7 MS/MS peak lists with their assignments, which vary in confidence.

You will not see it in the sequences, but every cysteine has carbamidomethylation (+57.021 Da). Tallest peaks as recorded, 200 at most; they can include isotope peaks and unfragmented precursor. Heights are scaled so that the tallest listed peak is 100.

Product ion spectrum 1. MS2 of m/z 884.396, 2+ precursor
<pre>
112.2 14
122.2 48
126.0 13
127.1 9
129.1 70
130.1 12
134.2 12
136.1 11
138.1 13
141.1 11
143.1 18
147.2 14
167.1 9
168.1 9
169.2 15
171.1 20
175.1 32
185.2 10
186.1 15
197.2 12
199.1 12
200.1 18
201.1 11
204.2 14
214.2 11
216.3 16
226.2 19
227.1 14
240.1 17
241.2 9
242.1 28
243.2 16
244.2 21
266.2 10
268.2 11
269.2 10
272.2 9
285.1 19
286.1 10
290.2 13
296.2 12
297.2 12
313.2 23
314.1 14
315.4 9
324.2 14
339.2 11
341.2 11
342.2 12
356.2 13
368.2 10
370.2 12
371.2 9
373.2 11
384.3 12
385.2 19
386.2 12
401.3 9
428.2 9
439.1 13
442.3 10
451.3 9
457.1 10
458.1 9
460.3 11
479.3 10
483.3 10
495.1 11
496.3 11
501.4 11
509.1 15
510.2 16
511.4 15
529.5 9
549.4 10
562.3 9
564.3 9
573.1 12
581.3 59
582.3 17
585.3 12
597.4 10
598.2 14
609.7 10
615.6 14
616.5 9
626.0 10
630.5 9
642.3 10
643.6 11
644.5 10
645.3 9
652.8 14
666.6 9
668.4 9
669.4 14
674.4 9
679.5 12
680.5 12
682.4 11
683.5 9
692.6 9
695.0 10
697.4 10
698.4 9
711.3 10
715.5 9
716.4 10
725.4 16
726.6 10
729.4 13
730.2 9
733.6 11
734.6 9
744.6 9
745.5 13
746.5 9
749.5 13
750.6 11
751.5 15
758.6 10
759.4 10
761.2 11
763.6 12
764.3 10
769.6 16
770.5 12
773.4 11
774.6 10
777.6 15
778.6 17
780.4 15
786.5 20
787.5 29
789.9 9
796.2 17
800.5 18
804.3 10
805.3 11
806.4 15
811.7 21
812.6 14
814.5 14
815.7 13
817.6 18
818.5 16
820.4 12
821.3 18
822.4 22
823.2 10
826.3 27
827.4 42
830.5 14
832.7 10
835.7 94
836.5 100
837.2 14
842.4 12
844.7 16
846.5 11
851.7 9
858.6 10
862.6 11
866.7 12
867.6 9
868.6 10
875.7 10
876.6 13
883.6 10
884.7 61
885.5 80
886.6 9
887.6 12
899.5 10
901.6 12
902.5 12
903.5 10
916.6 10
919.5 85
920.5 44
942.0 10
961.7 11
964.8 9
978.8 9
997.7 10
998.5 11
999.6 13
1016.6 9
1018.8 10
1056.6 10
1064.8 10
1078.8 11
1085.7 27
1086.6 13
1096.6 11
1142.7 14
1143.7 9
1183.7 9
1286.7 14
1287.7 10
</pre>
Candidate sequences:
- VAAAAGSGPS(+79.97)PPGSPGHDR, probability 95%
From protein: Phosphatidylinositol 4-kinase type 2-alpha (PI4K2A, Q9BTU6)
Protein positions: 38-56
Observed mass: 1766.777 Da
Residues the ladder does not order: V1-A2, G6-G8, P15-H17
Fragment ions: a2+ at 143.1, b2+ at 171.1, y1+ at 175.1, a3+ at 214.2, b3+ at 242.1, y2+ at 290.2, b4+ at 313.2, a5+ at 356.2, b5+ at 384.3, b7-H2O+ at 510.2, y5+ at 581.3, y5+ 13C at 582.3, b8+ at 585.3, y6+ at 668.4, b9+ at 682.4, y7+ at 725.4, y7+ 13C at 726.6, y8+ at 822.4, y8+ 13C at 823.2, p-H3PO4++ at 835.7, y9+ at 919.5, y9+ 13C at 920.5

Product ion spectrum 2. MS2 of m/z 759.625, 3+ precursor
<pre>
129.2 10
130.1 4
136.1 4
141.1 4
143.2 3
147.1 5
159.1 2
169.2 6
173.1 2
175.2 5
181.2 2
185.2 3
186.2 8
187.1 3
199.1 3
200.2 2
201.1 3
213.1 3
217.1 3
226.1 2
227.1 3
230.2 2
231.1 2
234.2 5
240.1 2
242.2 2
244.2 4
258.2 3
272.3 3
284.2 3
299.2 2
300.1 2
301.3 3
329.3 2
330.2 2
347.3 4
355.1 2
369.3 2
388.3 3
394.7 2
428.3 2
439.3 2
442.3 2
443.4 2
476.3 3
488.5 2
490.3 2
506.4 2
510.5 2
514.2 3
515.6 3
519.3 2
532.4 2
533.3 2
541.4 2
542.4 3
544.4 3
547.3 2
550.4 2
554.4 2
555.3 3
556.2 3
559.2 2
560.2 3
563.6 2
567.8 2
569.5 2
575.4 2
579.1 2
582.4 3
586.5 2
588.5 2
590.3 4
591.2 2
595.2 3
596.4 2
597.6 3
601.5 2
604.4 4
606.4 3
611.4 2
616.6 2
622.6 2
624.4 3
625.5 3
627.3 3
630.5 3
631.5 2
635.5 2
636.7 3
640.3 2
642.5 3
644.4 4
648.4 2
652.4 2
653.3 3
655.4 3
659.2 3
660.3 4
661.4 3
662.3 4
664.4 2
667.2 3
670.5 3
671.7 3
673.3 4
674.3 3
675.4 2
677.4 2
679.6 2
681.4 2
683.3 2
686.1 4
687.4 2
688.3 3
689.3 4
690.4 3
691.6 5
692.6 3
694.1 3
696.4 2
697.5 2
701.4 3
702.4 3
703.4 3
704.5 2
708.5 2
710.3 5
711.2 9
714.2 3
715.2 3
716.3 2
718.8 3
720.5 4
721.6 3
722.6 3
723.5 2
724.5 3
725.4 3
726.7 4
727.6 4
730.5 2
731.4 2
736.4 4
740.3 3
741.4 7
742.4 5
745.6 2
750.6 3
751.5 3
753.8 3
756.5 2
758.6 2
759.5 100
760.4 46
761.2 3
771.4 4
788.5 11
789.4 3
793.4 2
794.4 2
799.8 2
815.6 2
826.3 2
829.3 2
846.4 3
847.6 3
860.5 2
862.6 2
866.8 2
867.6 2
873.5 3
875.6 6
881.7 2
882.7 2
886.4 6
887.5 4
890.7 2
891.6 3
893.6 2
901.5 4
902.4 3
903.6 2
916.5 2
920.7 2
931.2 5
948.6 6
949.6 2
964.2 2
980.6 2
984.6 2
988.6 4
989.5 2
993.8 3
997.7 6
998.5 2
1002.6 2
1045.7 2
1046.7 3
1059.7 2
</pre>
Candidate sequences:
- ANDESNEHS(+79.97)DVIDS(+79.97)QELSK, probability 50%
- ANDES(+79.97)NEHSDVIDS(+79.97)QELSK, probability 45%
Positional isomers that this scan does not fully resolve.
From protein: Osteopontin (SPP1, P10451)
Protein positions: 250-268
Observed mass: 2275.853 Da
Fragment ions for the first candidate: y1-H2O+ at 129.2, y1+ at 147.1, b2+ at 186.2, y2+ at 234.2, b3-NH3+ at 284.2, b3+ at 301.3, y3+ at 347.3, y4+ at 476.3, b10++ at 590.3, y5+ at 604.4, b12++ at 696.4, p-H3PO4+++ at 726.7, y6+ at 771.4, b14-H3PO4++ or y7-H3PO4+ at 788.5, y7+ at 886.4, y7+ 13C at 887.5, y17++ at 1046.7

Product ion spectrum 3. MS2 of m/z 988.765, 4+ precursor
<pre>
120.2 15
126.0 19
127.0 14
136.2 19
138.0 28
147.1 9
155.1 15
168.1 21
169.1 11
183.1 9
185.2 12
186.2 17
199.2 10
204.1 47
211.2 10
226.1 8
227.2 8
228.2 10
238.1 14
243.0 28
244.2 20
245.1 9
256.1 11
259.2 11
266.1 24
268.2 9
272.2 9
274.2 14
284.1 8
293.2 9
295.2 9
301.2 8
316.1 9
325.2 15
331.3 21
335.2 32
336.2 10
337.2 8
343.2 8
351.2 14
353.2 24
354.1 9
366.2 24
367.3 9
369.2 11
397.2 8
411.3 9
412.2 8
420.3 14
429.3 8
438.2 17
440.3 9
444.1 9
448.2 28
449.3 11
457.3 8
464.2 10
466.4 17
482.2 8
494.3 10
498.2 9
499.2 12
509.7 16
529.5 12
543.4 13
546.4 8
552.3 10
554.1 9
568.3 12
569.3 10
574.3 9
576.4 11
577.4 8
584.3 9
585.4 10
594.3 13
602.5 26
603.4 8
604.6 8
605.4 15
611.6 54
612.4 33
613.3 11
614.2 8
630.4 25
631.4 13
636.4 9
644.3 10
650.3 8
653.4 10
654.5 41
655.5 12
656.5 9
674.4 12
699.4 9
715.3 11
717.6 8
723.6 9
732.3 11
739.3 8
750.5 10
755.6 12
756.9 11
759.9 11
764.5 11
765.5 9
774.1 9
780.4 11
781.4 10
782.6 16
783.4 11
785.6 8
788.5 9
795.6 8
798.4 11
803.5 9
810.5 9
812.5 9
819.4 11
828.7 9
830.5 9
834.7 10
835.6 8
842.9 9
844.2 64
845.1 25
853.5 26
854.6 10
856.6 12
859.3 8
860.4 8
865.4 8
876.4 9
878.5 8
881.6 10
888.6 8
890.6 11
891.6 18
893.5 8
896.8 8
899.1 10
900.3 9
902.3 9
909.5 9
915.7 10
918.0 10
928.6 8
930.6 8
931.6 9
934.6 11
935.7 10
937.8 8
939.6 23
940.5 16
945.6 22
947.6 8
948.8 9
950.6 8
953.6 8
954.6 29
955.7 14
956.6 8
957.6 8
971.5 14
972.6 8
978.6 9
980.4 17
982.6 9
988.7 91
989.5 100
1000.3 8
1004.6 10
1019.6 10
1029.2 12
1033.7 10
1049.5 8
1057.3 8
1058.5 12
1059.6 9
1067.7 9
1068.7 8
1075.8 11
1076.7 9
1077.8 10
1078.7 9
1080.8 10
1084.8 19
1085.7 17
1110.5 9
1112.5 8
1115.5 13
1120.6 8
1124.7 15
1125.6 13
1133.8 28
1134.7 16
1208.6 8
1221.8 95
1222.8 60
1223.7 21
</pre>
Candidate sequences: not identified
Observed mass: 3951.031 Da

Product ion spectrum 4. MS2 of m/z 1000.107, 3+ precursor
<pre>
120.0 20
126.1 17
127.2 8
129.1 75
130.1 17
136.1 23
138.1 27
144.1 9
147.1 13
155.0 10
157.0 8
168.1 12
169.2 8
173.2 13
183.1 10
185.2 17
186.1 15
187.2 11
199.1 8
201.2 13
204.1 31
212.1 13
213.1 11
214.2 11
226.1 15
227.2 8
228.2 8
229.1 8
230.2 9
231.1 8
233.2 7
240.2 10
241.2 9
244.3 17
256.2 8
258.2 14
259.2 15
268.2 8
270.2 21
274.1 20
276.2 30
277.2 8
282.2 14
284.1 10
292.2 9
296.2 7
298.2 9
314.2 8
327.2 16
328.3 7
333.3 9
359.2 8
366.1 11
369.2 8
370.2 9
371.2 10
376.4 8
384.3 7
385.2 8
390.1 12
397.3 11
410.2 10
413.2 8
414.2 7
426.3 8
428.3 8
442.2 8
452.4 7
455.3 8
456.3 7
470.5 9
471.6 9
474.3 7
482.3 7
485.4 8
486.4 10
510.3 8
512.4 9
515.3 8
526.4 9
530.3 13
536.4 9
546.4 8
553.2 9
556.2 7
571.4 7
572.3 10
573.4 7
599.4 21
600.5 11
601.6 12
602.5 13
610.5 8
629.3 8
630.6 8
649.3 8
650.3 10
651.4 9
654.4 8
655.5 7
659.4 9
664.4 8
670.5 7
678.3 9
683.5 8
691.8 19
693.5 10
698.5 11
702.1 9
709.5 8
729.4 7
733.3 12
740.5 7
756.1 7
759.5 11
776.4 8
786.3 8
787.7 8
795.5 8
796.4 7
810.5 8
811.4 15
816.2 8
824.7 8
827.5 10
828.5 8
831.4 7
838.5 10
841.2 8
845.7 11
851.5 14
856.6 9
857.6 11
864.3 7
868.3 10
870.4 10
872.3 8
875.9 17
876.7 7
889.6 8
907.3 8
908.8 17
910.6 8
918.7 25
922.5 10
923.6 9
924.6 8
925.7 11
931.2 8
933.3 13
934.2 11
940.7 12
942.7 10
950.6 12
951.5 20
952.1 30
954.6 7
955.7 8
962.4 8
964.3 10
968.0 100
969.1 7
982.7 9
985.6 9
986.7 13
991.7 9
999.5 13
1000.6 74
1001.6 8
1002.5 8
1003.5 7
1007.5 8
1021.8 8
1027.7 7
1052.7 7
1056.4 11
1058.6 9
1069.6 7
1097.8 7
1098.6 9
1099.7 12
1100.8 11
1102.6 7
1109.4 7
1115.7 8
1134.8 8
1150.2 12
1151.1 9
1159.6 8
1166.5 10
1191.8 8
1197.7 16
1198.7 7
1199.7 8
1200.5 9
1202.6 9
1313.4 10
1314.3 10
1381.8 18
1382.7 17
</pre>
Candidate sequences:
- FKGPGDTSNFDDYEEEEIRVS(+79.97)INEK, probability 98%
From protein: cAMP-dependent protein kinase catalytic subunit alpha (PRKACA, P17612)
Protein positions: 319-343
Observed mass: 2997.299 Da
Residues the ladder does not order: F1-G3, P4-G5, D6-F10, D12-E14, E15-R19, V20-I22, N23-E24
Fragment ions: y1-H2O+ at 129.1, imm(Y) at 136.1, y1+ at 147.1, b5++ at 244.3, b2-H2O+ or y2-H2O+ at 258.2, b2-NH3+ or y2-NH3+ at 259.2, y2+ or b2+ at 276.2, b3+ at 333.3, y3+ at 390.1, b4-NH3+ at 413.2, b10++ at 526.4, y5-H3PO4+ at 572.3, y11-H3PO4++ at 664.4, b14++ at 787.7, y7-H3PO4+ at 827.5, y9-H3PO4+ at 1069.6, b19++ at 1115.7, b11+ at 1166.5, b23-H3PO4++ or y23-H3PO4++ at 1313.4

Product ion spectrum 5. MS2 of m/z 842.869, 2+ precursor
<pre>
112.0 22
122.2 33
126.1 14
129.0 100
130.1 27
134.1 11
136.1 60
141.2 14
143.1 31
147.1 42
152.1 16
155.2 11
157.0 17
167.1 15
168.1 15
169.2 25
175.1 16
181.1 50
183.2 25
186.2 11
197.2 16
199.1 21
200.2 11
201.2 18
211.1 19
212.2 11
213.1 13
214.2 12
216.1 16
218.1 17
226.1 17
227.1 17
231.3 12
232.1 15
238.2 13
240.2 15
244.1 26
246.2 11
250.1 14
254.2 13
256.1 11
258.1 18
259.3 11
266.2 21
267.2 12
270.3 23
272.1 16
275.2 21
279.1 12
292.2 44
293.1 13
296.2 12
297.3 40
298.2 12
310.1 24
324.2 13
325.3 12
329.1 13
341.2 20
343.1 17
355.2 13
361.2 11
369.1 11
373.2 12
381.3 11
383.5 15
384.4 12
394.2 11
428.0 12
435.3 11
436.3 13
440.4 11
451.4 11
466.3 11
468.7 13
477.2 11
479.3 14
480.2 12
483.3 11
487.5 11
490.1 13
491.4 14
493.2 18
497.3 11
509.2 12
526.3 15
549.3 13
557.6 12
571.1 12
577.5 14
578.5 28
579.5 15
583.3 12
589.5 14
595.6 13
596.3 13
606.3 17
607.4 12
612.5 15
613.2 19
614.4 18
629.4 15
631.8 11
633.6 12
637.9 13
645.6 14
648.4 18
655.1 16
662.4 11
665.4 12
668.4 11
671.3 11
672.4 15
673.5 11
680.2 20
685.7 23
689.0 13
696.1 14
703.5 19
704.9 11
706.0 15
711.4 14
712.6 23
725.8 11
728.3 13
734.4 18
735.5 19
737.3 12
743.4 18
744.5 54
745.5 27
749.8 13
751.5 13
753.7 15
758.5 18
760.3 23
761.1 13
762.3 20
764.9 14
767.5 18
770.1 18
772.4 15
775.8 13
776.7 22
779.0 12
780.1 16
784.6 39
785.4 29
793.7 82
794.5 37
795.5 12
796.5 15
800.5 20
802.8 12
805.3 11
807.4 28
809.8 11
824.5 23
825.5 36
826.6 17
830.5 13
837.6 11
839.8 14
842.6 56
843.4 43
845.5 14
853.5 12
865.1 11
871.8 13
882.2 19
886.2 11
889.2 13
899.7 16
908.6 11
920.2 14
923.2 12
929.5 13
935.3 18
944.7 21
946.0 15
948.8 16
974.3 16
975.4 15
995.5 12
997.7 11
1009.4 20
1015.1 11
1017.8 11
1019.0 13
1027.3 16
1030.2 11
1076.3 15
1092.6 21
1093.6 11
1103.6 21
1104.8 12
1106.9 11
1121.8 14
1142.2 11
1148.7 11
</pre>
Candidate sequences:
- YQSSPAKPDSS(+79.97)FYK, probability 65%
- YQSSPAKPDS(+79.97)SFYK, probability 35%
Positional isomers that this scan does not fully resolve.
From protein: Band 3 anion transport protein (SLC4A1, P02730)
Protein positions: 347-360
Observed mass: 1683.723 Da
Fragment ions for the first candidate: y1-H2O+ at 129.0, y1+ at 147.1, b2-NH3+ at 275.2, b2+ at 292.2, y2+ at 310.1, b3-H2O+ at 361.2, b4+ at 466.3, y4-H3PO4+ or y8++ at 526.3, y5-H3PO4+ at 613.2, y5+ at 711.4, y6-H3PO4+ at 728.3, b7+ at 762.3, p-H3PO4++ at 793.7, y7-H3PO4+ at 825.5, y7-H3PO4+ 13C at 826.6

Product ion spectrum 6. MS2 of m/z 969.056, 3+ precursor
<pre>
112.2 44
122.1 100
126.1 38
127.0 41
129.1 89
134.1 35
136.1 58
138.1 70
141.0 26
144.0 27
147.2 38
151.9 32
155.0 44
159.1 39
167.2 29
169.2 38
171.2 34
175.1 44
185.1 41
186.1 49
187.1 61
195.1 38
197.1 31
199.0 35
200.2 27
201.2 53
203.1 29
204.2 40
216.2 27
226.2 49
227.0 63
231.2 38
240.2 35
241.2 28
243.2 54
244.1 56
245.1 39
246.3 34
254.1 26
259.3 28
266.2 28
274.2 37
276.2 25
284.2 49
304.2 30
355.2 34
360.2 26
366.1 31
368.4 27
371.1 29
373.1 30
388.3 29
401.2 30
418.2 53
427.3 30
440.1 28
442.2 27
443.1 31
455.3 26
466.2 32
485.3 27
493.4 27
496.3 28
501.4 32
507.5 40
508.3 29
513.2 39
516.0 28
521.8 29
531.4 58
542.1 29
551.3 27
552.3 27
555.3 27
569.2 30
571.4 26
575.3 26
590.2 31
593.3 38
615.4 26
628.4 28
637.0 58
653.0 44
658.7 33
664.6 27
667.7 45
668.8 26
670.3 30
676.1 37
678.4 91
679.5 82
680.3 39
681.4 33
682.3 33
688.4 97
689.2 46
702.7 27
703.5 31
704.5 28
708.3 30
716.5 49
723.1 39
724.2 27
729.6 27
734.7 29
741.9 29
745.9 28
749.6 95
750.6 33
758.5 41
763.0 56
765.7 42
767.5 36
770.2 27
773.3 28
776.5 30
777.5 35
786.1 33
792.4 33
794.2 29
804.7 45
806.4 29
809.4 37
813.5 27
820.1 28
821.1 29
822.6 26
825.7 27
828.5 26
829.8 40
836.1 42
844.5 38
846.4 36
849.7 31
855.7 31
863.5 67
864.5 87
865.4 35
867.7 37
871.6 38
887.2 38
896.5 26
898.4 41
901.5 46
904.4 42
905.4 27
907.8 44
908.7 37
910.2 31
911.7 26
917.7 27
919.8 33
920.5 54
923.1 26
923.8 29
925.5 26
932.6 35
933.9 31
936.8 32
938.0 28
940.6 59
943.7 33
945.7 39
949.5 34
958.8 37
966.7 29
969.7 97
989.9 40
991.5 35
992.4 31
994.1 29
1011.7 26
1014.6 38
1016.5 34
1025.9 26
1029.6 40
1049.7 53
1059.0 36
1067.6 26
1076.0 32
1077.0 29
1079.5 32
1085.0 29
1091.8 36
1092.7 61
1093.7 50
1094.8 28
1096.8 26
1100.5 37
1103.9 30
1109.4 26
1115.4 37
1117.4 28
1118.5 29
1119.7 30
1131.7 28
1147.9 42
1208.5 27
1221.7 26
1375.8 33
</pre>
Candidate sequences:
- GEDS(+79.97)S(+79.97)EEKHLEEPGETQNAFLNER, probability 90%
From protein: Secretogranin-1 (CHGB, P05060)
Protein positions: 179-202
Observed mass: 2904.146 Da
Residues the ladder does not order: G1-E2, D3-E12, P13-G14
Fragment ions: y1+ at 175.1, b2+ at 187.1, y4++ at 266.2, a3+ at 274.2, y2+ at 304.2, b4-H3PO4+ at 371.1, y3+ at 418.2, y8++ at 496.3, y4+ at 531.4, y5+ at 678.4, y12++ at 688.4, y6+ at 749.6, y6+ 13C at 750.6, y7+ at 863.5, p-H3PO4+++ at 936.8, y8+ at 991.5, y9+ at 1092.7, y9+ 13C at 1093.7, y10+ at 1221.7

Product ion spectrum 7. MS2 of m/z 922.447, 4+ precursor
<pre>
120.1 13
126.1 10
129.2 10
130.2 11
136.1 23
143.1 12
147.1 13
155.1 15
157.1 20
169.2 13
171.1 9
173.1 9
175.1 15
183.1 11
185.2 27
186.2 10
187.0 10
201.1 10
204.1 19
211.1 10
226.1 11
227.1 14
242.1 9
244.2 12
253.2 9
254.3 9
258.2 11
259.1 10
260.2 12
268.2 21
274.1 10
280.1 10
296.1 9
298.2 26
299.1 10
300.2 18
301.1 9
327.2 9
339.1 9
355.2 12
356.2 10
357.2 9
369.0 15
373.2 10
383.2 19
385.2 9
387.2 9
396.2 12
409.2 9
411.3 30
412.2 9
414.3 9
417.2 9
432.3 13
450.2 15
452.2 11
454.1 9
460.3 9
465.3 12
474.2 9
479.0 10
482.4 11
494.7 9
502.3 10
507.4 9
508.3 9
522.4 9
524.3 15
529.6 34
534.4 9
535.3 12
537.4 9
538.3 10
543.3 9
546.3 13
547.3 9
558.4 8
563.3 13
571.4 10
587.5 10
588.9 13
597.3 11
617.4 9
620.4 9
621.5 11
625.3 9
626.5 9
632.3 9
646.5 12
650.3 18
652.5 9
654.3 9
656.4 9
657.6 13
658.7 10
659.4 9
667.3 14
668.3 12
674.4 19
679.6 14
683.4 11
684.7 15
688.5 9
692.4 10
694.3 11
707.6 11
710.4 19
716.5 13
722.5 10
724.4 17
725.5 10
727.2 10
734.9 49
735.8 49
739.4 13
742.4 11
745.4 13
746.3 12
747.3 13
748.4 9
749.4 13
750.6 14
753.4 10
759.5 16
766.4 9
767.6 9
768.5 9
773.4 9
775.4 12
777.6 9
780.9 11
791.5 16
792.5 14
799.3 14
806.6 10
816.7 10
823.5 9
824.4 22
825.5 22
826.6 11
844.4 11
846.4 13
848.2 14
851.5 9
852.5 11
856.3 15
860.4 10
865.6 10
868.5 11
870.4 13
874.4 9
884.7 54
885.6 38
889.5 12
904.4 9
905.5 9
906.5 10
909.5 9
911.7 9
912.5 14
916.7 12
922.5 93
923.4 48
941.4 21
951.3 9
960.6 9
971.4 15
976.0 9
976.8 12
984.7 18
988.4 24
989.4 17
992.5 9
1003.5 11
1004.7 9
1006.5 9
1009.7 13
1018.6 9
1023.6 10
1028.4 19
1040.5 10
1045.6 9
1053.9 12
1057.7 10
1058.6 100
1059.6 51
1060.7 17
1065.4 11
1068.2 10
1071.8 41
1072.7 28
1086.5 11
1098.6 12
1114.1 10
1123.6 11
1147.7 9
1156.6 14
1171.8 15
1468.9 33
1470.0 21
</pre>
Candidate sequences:
- S(+79.97)PQGLSDTGYSSDGISSSLGEIPSLIPTDEKDILK, probability 80%
- SPQGLS(+79.97)DTGYSSDGISSSLGEIPSLIPTDEKDILK, probability 10%
Positional isomers that this scan does not fully resolve.
From protein: Protein piccolo (PCLO, Q9Y6V0)
Protein positions: 1356-1390
Observed mass: 3685.759 Da
Fragment ions for the first candidate: imm(Y) at 136.1, y1+ at 147.1, y2+ at 260.2, b4+ at 450.2, b5-H3PO4+ at 465.3, b5+ at 563.3, b6+ at 650.3, b7-H3PO4+ at 667.3, y13++ at 734.9, y6+ at 745.4, y7+ or b17++ at 860.4, y16++ at 884.7, b19++ at 960.6, y18++ at 984.7, y9+ at 1058.6, y9+ 13C at 1059.6, y20++ at 1071.8, b10+ at 1086.5, y10+ at 1171.8, y13+ at 1468.9, y13+ 13C at 1470.0

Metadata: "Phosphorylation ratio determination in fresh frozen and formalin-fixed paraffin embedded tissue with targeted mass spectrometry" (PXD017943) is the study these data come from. The origin of the sample is Homo sapiens. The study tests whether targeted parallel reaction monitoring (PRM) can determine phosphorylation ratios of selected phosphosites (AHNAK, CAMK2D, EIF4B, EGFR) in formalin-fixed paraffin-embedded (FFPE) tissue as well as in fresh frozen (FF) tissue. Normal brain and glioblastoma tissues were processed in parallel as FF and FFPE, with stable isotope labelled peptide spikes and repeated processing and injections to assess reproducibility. The spectra were recorded on Orbitrap Fusion Lumos. Fragments were measured at unit resolution, so match them within 0.5 m/z.